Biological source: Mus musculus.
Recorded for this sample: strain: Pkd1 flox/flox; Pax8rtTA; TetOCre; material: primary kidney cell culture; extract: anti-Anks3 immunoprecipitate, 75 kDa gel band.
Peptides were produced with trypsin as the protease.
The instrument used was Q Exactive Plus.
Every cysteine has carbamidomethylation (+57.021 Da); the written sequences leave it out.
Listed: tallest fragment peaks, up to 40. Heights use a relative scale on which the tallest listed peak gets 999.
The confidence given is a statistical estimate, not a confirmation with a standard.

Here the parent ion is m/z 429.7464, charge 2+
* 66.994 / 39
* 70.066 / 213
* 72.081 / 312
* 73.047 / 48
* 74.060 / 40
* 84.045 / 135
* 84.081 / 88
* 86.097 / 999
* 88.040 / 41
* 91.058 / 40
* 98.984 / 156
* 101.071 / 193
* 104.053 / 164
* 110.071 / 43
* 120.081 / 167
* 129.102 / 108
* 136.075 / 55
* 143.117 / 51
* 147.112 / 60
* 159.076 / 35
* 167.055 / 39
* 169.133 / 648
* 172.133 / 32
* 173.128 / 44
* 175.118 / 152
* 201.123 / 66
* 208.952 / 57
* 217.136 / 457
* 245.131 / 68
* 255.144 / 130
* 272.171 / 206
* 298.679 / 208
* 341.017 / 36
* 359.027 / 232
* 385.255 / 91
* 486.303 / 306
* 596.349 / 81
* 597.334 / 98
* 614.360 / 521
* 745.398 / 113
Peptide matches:
1. LMQTLPR (confident)
Mods: none; Chemical formula: C37H67N11O10S; Share of listed intensity explained: 64%; Bond coverage: 6 of 6; Taxon: Mus musculus; Measured neutral mass: 857.478 Da; Order not fixed by the main ion series: none
Explained peaks:
  70.066 immonium P
  74.060 immonium T
  84.045 immonium Q-NH3
  86.097 immonium L/I
  101.071 immonium Q
  104.053 immonium M
  175.118 y1
  217.136 a2
  245.131 b2
  255.144 y2-NH3
  272.171 y2
  298.679 y5-H2O++
  385.255 y3
  486.303 y4
  596.349 y5-H2O
  597.334 y5-NH3
  614.360 y5
  745.398 y6